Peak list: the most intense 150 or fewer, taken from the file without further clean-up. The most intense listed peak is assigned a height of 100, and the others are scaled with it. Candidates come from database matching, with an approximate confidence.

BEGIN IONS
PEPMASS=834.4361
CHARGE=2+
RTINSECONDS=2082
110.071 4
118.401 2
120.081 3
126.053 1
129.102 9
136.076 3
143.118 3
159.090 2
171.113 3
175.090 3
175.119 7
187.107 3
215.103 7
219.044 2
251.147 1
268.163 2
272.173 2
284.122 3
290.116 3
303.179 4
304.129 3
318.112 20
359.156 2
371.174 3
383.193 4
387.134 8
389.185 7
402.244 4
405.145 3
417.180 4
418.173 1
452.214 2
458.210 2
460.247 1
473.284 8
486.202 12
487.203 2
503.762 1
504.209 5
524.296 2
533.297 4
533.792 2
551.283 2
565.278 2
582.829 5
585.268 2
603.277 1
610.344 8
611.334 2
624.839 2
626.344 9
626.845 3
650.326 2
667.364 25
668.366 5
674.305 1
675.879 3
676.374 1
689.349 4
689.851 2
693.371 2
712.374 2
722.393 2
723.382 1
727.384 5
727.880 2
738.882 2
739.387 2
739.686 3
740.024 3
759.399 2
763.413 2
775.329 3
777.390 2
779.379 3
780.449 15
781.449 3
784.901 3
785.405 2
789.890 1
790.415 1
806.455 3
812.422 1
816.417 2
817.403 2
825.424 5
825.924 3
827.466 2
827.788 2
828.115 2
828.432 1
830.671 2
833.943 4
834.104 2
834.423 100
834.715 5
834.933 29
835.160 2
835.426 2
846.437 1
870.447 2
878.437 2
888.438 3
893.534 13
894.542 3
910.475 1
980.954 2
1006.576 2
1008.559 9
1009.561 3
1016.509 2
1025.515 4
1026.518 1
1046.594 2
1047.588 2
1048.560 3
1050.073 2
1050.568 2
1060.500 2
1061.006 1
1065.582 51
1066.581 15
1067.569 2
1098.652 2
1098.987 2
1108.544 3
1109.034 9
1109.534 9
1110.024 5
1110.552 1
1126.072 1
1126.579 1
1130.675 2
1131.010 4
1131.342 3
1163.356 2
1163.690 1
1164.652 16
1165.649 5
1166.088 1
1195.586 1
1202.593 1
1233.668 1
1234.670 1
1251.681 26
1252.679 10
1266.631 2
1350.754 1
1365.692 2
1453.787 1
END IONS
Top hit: VDCVSVGDLLGHAVQR [secure]
Modifications: none
Calculated mass: 1666.8461 Da
Explained intensity: 51%
Backbone bonds with an ion: 15 of 15
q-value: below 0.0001
Protein: Ribose-phosphate pyrophosphokinase (prs, B2UL20)
Protein positions: 281-296
Neutral mass: 1666.858 Da
Order not shown by the fragments: none
Interpreted peaks: y1 at 175.119, y2 at 303.179, y3 at 402.244, y4 at 473.284, y5 at 610.344, y6 at 667.364, y7 at 780.449, y8 at 893.534, y9 at 1008.559, y10 at 1065.582, y10^2 at 533.297, y11 at 1164.652, y11^2 at 582.829, y12 at 1251.681, y12^2 at 626.344, y13 at 1350.754, y13^2 at 675.879, y14^2 at 727.384, y15^2 at 784.901, b2 at 215.103, b3 at 318.112, b4 at 417.180, b5 at 504.209, b6 at 603.277, b8 at 775.329, b12 at 1195.586, b14 at 1365.692, y10-NH3 at 1048.560, y12-H2O at 1233.668, b5-H2O at 486.202, b6-H2O at 585.268, a2 at 187.107, a3 at 290.116, a4 at 389.185, p-H2O^2 at 825.424, internal LG-CO at 143.118, internal LG at 171.113, internal DC at 219.044, internal SVGD at 359.156, internal DCVS at 405.145, imm(H) at 110.071, b5-H2O 13C at 487.203, y12^2 13C at 626.845, y6 13C at 668.366, y14^2 13C at 727.880, y7 13C at 781.449, y15^2 13C at 785.405, p-H2O^2 13C at 825.924, y8 13C at 894.542, y9 13C at 1009.561, y10 13C at 1066.581, y11 13C at 1165.649, y12-H2O 13C at 1234.670, y12 13C at 1252.679

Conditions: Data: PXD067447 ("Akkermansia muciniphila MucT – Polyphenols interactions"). The biological material was derived from Akkermansia muciniphila ATCC BAA-835. The peptides result from digestion with trypsin. Measured on Orbitrap Exploris 480 (HCD).